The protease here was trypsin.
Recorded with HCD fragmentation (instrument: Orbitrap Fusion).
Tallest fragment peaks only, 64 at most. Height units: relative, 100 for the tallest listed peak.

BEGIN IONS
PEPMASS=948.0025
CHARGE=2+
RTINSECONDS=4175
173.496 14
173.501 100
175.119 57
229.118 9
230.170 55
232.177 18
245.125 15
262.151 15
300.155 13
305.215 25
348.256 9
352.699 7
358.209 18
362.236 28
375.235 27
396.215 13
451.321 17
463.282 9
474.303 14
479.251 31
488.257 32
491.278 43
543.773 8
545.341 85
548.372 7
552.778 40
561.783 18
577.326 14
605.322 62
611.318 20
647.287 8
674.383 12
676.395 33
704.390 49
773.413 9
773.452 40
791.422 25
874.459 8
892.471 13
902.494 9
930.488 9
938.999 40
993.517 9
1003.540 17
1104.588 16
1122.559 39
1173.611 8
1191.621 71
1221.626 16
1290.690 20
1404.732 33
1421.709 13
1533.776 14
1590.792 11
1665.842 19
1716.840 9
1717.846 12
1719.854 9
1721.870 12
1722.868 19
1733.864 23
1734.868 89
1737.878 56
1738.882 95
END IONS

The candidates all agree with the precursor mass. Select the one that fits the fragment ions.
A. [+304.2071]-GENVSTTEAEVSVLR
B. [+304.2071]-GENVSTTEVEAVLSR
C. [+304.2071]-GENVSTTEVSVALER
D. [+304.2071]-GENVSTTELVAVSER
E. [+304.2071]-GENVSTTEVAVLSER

B. Totals of matched b and y ions: 19 for A, 24 for B, 19 for C, 17 for D and 19 for E.

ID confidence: 99%
Peak identities: {"175.119": "y1+", "229.118": "internal EV", "245.125": "y2-NH3+", "262.151": "y2+", "300.155": "internal VEA", "305.215": "whole tag", "358.209": "y3-NH3+", "362.236": "b1+", "375.235": "y3+", "463.282": "a2+", "474.303": "y4+", "491.278": "b2+", "545.341": "y5+", "577.326": "a3+", "605.322": "b3+", "674.383": "y6+", "676.395": "a4+", "704.390": "b4+", "773.413": "b5-H2O+", "773.452": "y7+", "791.422": "b5+", "874.459": "b6-H2O+", "892.471": "b6+", "902.494": "y8+", "938.999": "p-H2O++", "993.517": "b7+", "1003.540": "y9+", "1104.588": "y10+", "1122.559": "b8+", "1173.611": "y11-H2O+", "1191.621": "y11+", "1221.626": "b9+", "1290.690": "y12+", "1404.732": "y13+", "1421.709": "b11+", "1533.776": "y14+"}